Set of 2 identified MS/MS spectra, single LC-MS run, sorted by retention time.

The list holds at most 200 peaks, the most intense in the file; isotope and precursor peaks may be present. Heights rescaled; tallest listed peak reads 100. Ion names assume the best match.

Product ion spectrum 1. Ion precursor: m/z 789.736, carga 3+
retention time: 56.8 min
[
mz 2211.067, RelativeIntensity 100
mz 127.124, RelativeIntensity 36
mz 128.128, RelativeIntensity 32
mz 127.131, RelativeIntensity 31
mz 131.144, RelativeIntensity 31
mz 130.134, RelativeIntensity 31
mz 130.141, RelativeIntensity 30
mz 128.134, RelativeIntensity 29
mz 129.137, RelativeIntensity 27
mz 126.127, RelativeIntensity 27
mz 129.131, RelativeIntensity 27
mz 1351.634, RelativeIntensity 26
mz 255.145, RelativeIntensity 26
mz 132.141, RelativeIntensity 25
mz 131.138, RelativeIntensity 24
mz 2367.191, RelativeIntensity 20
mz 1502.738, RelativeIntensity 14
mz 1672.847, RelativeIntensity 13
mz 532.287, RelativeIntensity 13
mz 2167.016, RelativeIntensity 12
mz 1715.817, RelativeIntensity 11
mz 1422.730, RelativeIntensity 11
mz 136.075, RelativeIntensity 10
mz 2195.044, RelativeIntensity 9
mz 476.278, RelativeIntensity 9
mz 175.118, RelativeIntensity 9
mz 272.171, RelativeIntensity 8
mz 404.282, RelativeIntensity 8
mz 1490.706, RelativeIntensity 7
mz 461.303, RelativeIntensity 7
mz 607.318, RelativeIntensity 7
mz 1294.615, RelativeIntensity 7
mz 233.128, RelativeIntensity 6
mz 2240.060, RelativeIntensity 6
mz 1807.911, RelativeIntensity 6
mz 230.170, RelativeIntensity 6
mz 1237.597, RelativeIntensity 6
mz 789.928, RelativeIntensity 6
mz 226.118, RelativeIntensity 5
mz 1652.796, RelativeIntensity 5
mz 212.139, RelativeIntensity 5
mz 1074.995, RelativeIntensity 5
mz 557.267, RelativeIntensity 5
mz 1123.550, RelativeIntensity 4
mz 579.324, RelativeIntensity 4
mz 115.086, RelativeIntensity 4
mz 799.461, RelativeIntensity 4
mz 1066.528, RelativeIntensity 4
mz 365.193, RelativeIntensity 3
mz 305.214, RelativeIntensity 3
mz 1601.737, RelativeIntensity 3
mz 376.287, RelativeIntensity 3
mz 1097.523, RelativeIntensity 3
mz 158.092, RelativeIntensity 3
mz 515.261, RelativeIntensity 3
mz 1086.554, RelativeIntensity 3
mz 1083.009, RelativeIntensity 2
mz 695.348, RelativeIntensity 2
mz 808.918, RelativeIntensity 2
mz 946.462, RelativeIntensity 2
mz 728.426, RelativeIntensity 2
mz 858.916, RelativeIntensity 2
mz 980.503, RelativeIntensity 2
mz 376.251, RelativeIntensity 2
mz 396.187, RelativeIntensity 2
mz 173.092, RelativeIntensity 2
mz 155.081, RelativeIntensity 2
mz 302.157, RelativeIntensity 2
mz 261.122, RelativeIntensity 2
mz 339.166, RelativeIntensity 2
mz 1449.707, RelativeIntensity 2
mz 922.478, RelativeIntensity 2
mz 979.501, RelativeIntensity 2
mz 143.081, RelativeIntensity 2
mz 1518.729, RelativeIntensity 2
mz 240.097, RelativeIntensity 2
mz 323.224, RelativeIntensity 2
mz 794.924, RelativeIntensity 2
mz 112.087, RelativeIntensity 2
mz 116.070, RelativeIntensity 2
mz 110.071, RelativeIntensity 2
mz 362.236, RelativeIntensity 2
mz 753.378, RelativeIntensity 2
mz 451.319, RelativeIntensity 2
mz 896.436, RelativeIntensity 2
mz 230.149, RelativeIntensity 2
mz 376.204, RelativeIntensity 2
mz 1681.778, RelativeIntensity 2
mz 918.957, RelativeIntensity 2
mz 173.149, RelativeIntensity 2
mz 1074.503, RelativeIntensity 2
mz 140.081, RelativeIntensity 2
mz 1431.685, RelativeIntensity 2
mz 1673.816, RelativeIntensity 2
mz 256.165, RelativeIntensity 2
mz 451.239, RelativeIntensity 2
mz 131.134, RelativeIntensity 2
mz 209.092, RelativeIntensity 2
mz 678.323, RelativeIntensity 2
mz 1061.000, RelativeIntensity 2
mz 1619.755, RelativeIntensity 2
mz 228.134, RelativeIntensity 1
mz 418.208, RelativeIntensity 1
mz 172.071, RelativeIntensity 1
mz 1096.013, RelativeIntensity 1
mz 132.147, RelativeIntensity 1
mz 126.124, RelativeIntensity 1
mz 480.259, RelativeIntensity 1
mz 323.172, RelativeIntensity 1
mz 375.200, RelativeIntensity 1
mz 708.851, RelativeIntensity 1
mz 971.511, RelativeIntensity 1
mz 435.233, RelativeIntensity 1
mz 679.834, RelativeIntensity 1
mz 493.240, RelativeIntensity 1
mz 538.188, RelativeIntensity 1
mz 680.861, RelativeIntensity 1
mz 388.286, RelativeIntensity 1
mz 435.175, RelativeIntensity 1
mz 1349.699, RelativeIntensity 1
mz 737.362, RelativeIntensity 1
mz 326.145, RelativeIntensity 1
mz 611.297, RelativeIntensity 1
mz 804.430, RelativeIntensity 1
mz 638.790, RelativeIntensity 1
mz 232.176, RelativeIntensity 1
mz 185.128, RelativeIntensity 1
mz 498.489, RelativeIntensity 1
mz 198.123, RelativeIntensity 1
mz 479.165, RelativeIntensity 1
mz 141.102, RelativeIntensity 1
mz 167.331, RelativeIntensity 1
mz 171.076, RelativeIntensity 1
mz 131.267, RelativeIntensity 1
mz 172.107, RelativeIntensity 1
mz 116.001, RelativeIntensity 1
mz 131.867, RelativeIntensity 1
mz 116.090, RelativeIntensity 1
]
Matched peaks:
mz,ion
127.12,reporter
128.13,reporter
127.13,reporter
131.14,reporter
130.13,reporter
130.14,reporter
128.13,reporter
129.14,reporter
126.13,reporter
129.13,reporter
1351.63,y15
255.15,y2-NH3
132.14,reporter
131.14,reporter
2367.19,prec
1502.74,b14
1672.85,b16
532.29,y4
136.08,immonium Y
476.28,b2
175.12,y1
272.17,y2
607.32,b3
1294.62,y14
1237.60,y13
1123.55,y11
579.32,a3
1066.53,y10
305.21,tag ion
158.09,y1-NH3
515.26,y4-NH3
695.35,y5
946.46,y19++
980.50,y9 M+1
922.48,y8
979.50,y9
1518.73,y16-NH3
112.09,immonium R-NH3
362.24,b1
131.13,reporter
678.32,y5-NH3
228.13,internal-GGI
418.21,y3-NH3
172.07,internal-GGG
132.15,reporter
126.12,reporter
435.23,y3
Putative peptide: [+304.2071]-GNMPQR[+28.0313]GGGGGSGGIGYPYPR (confidence 85%); alternatively none of these (confidence 15%)

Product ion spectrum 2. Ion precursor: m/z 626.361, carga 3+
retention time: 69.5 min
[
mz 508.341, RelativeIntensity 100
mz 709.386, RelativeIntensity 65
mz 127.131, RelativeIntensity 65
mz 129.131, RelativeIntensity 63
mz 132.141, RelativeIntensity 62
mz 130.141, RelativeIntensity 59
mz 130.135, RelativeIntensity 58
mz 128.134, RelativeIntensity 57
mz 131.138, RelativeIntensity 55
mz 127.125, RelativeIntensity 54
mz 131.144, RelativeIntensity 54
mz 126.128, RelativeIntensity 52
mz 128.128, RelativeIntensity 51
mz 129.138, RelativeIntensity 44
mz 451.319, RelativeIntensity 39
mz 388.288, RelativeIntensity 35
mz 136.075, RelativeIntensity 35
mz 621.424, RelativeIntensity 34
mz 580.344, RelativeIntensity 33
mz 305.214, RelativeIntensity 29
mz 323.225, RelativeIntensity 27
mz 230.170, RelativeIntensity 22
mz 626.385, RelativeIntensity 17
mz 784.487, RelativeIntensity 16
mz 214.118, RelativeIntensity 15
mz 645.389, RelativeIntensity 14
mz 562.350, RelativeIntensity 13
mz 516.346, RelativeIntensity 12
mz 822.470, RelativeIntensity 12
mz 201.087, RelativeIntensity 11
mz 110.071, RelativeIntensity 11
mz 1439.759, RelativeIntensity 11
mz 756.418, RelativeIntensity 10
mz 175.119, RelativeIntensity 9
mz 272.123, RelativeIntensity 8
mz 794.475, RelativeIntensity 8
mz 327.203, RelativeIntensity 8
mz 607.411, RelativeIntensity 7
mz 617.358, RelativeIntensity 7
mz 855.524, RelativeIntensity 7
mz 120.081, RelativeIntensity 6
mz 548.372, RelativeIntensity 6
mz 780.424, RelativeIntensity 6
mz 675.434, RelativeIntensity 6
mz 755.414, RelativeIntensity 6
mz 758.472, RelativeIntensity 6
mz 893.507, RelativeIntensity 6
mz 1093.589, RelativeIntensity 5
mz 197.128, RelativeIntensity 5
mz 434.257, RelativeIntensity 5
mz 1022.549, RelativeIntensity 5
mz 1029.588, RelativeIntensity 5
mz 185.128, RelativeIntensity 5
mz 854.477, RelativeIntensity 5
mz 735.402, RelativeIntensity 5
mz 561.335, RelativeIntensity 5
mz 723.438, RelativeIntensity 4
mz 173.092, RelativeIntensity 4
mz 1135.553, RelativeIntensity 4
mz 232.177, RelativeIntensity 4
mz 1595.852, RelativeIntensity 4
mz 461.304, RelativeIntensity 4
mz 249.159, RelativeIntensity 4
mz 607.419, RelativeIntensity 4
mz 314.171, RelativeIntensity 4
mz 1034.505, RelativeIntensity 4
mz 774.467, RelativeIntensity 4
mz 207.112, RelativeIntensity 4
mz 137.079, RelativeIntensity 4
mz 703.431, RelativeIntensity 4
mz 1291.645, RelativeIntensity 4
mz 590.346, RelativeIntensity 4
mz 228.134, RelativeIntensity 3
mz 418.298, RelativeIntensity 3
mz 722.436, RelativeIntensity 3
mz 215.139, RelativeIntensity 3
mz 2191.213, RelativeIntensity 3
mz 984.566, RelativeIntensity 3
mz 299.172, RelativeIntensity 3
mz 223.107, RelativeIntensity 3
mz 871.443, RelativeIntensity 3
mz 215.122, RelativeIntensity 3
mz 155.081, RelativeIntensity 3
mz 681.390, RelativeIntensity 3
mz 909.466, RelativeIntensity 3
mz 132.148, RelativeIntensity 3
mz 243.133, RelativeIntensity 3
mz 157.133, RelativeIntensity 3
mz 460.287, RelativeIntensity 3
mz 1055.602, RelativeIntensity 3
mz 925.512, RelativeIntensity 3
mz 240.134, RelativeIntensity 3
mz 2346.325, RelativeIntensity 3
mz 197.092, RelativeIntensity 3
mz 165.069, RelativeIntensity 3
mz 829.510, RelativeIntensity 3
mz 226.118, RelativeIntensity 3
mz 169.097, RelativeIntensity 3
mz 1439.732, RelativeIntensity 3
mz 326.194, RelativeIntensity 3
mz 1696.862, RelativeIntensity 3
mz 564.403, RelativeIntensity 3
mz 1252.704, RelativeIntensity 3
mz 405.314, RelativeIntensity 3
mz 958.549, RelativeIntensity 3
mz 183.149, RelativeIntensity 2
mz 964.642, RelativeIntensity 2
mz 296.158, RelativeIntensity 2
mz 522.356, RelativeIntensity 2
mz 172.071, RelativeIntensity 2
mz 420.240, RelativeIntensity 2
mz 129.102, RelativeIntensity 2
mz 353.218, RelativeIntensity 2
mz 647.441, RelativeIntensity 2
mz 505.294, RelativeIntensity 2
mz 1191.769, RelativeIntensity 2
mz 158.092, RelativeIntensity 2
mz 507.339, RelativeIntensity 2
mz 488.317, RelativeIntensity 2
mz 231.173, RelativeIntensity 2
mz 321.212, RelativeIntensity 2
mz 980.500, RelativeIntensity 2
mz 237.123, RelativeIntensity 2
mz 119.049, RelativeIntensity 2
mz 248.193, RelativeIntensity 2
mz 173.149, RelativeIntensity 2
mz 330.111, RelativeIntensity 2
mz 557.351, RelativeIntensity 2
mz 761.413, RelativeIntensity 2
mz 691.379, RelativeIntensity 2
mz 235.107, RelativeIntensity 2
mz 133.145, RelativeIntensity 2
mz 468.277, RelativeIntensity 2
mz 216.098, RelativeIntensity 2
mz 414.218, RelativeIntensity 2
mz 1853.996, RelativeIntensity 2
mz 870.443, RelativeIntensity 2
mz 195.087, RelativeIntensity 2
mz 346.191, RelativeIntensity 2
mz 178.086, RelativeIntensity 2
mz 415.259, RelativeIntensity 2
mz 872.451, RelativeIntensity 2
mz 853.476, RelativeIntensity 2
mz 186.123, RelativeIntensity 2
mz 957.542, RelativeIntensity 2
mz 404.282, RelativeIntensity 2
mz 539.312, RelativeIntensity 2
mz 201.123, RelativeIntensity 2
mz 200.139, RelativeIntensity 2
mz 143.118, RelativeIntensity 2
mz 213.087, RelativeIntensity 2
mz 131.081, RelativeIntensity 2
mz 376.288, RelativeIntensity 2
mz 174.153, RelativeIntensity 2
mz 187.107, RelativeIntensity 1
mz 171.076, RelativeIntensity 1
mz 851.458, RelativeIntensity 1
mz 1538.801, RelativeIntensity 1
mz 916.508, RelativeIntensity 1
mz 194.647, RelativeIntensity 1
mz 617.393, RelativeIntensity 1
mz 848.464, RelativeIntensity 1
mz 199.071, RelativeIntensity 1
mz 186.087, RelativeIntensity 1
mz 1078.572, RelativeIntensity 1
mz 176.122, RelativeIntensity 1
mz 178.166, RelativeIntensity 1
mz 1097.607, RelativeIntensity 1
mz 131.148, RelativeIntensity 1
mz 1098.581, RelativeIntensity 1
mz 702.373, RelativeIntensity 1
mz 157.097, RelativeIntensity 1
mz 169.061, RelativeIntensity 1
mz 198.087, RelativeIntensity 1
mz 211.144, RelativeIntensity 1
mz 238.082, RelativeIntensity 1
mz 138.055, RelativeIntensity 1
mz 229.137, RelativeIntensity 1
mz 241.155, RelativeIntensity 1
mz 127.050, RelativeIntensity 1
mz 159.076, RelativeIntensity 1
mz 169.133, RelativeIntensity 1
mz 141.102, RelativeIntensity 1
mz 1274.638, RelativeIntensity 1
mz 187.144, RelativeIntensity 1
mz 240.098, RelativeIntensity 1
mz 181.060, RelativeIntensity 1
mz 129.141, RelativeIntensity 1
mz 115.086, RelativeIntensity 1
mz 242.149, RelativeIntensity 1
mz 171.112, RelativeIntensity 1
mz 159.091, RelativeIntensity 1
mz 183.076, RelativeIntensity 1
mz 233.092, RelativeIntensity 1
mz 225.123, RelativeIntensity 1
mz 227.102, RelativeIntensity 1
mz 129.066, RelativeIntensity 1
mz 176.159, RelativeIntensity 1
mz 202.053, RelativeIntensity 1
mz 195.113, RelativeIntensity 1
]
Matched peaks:
mz,ion
508.34,y2
709.39,b3
127.13,reporter
129.13,reporter
132.14,reporter
130.14,reporter
130.14,reporter
128.13,reporter
131.14,reporter
127.13,reporter
131.14,reporter
126.13,reporter
128.13,reporter
129.14,reporter
451.32,y1
136.08,immonium Y
621.42,y3
580.34,b2
305.21,tag ion
784.49,y4
645.39,b3-CH4SO
562.35,internal-K[+304.2071]E
516.35,b2-CH4SO
822.47,b4
201.09,internal-AE
272.12,internal-AEA
794.48,a4
855.52,y5
675.43,internal-K[+304.2071]EI
758.47,b4-CH4SO
893.51,b5
1093.59,b7
1022.55,b6
1029.59,b7-CH4SO
185.13,internal-IA
173.09,internal-AE-CO
314.17,internal-EIA
207.11,internal-AY-CO
137.08,immonium Y M+1
215.14,internal-EI-CO
984.57,y6
681.39,a3
132.15,reporter
243.13,internal-EI
157.13,internal-IA-CO
1055.60,y7
829.51,b5-CH4SO
958.55,b6-CH4SO
296.16,internal-EIA-H2O
691.38,b3-H2O
235.11,internal-AY
133.15,reporter
346.19,b3-H2O++
143.12,internal-LG-CO
131.15,reporter
129.14,reporter
171.11,internal-LG
183.08,internal-AE-H2O
225.12,internal-EI-H2O
Putative peptide: M[+15.9949]K[+304.2071]EIAEAYLGK[+304.2071] (confidence 99%)

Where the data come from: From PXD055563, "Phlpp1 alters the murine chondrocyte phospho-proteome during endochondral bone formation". Taxon: Mus musculus. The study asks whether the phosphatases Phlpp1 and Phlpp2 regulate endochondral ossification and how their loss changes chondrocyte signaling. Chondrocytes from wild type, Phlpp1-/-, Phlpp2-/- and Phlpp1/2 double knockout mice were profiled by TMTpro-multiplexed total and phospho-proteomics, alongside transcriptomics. Recorded for this sample: material: chondrocytes; extract: total protein (unenriched); fraction: 02. Digestion protease: trypsin. Spectra from Orbitrap Fusion Lumos.